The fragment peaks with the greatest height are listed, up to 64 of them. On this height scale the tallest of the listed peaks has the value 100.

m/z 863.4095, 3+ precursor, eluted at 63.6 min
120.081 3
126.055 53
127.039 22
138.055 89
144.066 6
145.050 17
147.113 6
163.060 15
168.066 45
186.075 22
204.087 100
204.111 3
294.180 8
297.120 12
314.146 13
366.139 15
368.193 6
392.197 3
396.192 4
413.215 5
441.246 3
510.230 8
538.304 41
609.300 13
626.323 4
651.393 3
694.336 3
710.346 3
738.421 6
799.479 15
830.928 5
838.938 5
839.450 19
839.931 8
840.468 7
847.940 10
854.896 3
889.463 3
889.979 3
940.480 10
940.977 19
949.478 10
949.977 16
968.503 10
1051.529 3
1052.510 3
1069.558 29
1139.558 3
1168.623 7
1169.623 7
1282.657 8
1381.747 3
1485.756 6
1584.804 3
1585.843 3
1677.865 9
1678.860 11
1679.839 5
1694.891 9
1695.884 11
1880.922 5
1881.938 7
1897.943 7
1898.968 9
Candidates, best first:
- QGQVNVTETSLPFFK carrying about 892 Da of N-glycan of unsettled composition, taking the precursor as the M+1 isotope peak [very likely]
Measured neutral mass: 2587.207 Da
Ions assigned:
120.081 3 imm F
126.055 53 unknown
127.039 22 unknown
138.055 89 HexNAc fragment oxonium
144.066 6 HexNAc fragment oxonium
145.050 17 unknown
147.113 6 y1
163.060 15 unknown
168.066 45 HexNAc-2H2O oxonium
186.075 22 HexNAc-H2O oxonium
204.087 100 HexNAc oxonium
204.111 3 unknown
294.180 8 y2
297.120 12 b3-NH3
314.146 13 b3
366.139 15 HexHexNAc oxonium
368.193 6 unknown
392.197 3 PFF internal
396.192 4 b4-NH3
413.215 5 b4
441.246 3 y3
510.230 8 b5-NH3
538.304 41 y4
609.300 13 b6-NH3
626.323 4 b6
651.393 3 y5
694.336 3 unknown
710.346 3 b7-NH3
738.421 6 y6
799.479 15 unknown
830.928 5 unknown
838.938 5 unknown
839.450 19 y7
839.931 8 unknown
840.468 7 unknown
847.940 10 Y0(2+)
854.896 3 unknown
889.463 3 unknown
889.979 3 unknown
940.480 10 unknown
940.977 19 unknown
949.478 10 Y1(2+)
949.977 16 Y1(2+) M+1
968.503 10 y8
1051.529 3 y9-H2O
1052.510 3 y9-NH3
1069.558 29 y9
1139.558 3 b11-H2O
1168.623 7 y10
1169.623 7 y10 M+1
1282.657 8 y11
1381.747 3 y12
1485.756 6 unknown
1584.804 3 unknown
1585.843 3 unknown
1677.865 9 unknown
1678.860 11 unknown
1679.839 5 unknown
1694.891 9 Y0
1695.884 11 Y0 M+1
1880.922 5 unknown
1881.938 7 unknown
1897.943 7 Y1
1898.968 9 unknown

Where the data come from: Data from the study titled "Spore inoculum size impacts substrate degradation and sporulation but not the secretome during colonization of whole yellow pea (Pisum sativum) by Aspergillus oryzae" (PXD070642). The study covers Lathyrus oleraceus and Aspergillus oryzae RIB40. Experimental condition: material: aqueous extract of colonized pea; time: 7 days; medium: whole yellow pea (solid-state fermentation). The protein sample was treated with trypsin for digestion. Note that the instrument was Orbitrap Exploris 480.